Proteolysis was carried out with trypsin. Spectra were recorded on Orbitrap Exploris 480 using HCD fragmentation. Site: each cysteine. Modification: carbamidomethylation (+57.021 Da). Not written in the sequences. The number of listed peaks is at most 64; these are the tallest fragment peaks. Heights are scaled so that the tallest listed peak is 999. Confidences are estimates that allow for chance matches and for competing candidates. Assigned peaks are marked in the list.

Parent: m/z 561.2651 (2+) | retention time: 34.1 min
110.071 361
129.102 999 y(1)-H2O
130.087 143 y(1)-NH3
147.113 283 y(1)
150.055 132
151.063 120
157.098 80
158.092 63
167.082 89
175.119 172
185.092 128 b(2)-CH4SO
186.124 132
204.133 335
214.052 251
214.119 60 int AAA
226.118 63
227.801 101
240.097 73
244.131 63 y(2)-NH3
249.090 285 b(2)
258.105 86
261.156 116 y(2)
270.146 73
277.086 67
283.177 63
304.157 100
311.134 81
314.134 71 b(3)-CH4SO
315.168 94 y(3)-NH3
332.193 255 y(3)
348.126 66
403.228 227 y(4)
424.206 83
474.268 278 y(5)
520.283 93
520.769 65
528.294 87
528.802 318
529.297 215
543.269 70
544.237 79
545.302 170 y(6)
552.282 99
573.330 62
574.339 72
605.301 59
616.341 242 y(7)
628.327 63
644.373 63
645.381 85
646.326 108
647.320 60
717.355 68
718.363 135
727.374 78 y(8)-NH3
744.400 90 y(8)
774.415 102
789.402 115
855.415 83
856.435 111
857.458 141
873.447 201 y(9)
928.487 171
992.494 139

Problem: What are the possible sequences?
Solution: TM(+15.99)EQAAAAANK, confident, 99%

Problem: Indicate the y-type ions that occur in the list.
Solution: y1, y2, y3, y4, y5, y6, y7, y8 and y9.

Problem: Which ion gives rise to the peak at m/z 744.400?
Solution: The peak at m/z 744.400 is the ion y(8), which here means the last 8 residues (QAAAAANK), charge 1+.

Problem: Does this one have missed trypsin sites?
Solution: None present.